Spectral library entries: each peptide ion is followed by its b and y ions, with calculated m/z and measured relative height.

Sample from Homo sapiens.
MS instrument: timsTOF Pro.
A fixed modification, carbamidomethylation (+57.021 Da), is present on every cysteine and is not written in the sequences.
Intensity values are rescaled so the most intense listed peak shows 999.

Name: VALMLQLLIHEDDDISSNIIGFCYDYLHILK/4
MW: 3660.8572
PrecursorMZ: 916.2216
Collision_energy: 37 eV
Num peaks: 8
284.197 647 b3
393.747 704 y6^2+
769.464 288 b7
771.395 903 y12^2+
803.911 999 b14^2+
928.474 986 y15^2+
1224.608 455 y9
1428.698 391 y11

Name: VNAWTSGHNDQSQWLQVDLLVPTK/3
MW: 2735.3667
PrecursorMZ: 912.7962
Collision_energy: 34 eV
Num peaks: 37
285.156 316 b3
345.213 999 y3
444.282 342 y4
471.235 238 b4
506.806 189 y9^2+
557.366 446 y5
563.348 452 y10^2+
572.283 189 b5
649.281 283 b12^2+
656.387 208 y11^2+
670.450 325 y6
713.311 296 b13^2+
720.417 133 y12^2+
785.477 309 y7
806.350 225 b14^2+
862.892 726 b15^2+
884.545 293 y8
926.922 172 b16^2+
942.497 202 y16^2+
967.438 215 b9
976.456 384 b17^2+
1012.604 189 y9
1033.969 420 b18^2+
1082.465 319 b10
1083.053 211 y19^2+
1090.511 231 b19^2+
1125.688 309 y10
1133.577 283 y20^2+
1147.053 329 b20^2+
1196.588 215 b21^2+
1210.524 85 b11
1226.616 329 y21^2+
1262.135 185 y22^2+
1295.638 211 b23^2+
1297.556 39 b12
1311.767 130 y11
1425.614 153 b13

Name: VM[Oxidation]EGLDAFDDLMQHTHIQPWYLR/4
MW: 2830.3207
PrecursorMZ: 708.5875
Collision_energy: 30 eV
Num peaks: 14
376.154 785 b3
451.266 563 y3
607.327 745 y9^2+
675.857 634 y10^2+
732.323 396 b7
739.886 817 y11^2+
805.406 658 y12^2+
809.847 999 b14^2+
862.457 563 y6
879.392 151 b8
919.462 611 y14^2+
976.975 666 y15^2+
1050.510 634 y16^2+
1109.446 706 b10

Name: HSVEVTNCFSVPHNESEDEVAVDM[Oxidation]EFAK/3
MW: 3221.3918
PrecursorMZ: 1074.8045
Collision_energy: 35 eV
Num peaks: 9
537.737 527 b9^2+
552.278 631 b5
767.368 603 b7
855.392 229 y7
912.902 250 b16^2+
981.923 624 y17^2+
1074.467 999 b9
1074.973 465 y19^2+
1154.540 250 y10

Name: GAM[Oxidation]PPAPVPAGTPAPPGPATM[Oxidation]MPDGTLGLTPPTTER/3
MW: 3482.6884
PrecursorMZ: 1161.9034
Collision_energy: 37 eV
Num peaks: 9
405.209 736 y3
541.244 503 b6
700.362 248 y6
737.365 579 b8
801.410 623 y7
905.455 293 b10
1162.567 999 y23^2+
1231.614 263 b14
1374.173 691 y28^2+

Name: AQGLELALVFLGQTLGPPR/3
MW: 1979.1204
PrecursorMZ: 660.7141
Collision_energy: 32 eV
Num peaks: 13
369.224 941 y3
370.208 454 b4
426.246 999 y4
539.330 495 y5
612.335 586 b6
640.378 958 y6
683.372 388 b7
768.436 429 y7
796.456 173 b8
825.458 776 y8
938.542 528 y9
1042.593 462 b10
1085.610 603 y10

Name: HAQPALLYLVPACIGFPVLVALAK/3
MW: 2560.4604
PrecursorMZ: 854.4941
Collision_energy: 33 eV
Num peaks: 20
337.162 540 b3
402.271 623 y4
405.776 546 y8^2+
447.745 829 b8^2+
504.287 886 b9^2+
553.821 494 b10^2+
602.348 263 b11^2+
618.336 190 b6
728.423 999 y14^2+
731.420 407 b7
777.957 577 y15^2+
810.545 371 y8
834.500 232 y16^2+
894.483 628 b8
957.613 319 y9
1007.567 335 b9
1014.635 46 y10
1106.636 350 b10
1127.719 247 y11
1287.749 412 y12

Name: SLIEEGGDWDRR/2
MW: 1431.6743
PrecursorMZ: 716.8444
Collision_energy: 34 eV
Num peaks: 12
314.207 348 b3
331.220 683 y2
443.250 563 b4
572.293 531 b5
629.314 487 b6
632.326 569 y4
747.353 379 y5
801.362 999 b8
861.396 221 y7
990.439 63 y8
1102.469 253 b10
1119.481 373 y9

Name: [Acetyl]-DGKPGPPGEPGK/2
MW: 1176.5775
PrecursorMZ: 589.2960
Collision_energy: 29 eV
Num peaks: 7
430.230 944 y4
487.251 999 y5
594.288 570 b6
691.341 414 b7
738.378 211 y8
748.362 570 b8
1031.479 265 b11

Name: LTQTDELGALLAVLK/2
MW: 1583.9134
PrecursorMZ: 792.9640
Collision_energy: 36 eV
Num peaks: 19
260.197 904 y2
343.198 482 b3
359.265 412 y3
430.302 567 y4
444.245 507 b4
543.386 348 y5
559.272 790 b5
656.471 527 y6
688.315 701 b6
727.508 259 y7
784.529 999 y8
801.399 244 b7
858.420 154 b8
897.613 850 y9
929.457 522 b9
1026.656 129 y10
1042.542 253 b10
1141.683 318 y11
1242.730 388 y12